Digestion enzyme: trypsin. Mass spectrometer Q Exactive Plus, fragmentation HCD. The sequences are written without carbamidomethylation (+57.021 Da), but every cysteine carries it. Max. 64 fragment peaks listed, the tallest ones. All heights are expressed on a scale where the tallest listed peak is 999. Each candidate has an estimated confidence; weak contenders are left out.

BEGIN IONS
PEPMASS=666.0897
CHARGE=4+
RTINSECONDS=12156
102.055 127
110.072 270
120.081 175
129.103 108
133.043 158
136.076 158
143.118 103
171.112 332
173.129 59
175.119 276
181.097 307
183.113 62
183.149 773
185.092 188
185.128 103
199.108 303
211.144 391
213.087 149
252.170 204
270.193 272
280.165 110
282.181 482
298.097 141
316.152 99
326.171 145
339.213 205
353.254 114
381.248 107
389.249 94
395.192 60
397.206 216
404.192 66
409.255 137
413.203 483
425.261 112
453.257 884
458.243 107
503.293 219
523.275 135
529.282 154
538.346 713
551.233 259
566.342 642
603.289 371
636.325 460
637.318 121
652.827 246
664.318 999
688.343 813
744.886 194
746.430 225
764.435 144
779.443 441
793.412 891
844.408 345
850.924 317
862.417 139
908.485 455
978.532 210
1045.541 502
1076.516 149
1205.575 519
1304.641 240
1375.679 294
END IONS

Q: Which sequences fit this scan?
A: RLS(+79.97)NLPTVDPIAVCHELYNTIR
Reliability: 99%
Other candidates: none

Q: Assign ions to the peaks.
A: imm(E) 102.055; imm(H) 110.072; imm(C(cam)) 133.043; imm(Y) 136.076; internal-AV-CO 143.118; internal-AV 171.112; y1 175.119; internal-PT-H2O 181.097; internal-LP-CO 183.149; internal-DP-CO 185.092; internal-IA 185.128; internal-PT 199.108; internal-LP 211.144; internal-DP 213.087; b2 270.193; internal-PIA 282.181; internal-CH 298.097; internal-TVD 316.152; internal-DPI 326.171; b3-H3PO4 339.213; internal-PIAV 381.248; y3 389.249; internal-DPIA 397.206; internal-PTVD 413.203; b4-H3PO4 453.257; y4 503.293; y8(2+) 523.275; y13(3+) 529.282; b4 551.233; b5-H3PO4 566.342; y9(2+) 603.289; a5 636.325; y10(2+) 652.827; b5 664.318; y11(2+) 688.343; y12(2+) 744.886; b7-H3PO4 764.435; y6 779.443; y13(2+) 793.412; b7-H2O 844.408; y14(2+) 850.924; b7 862.417; y7 908.485; b9-H3PO4 978.532; y8 1045.541; b9 1076.516; y9 1205.575; y10 1304.641; y11 1375.679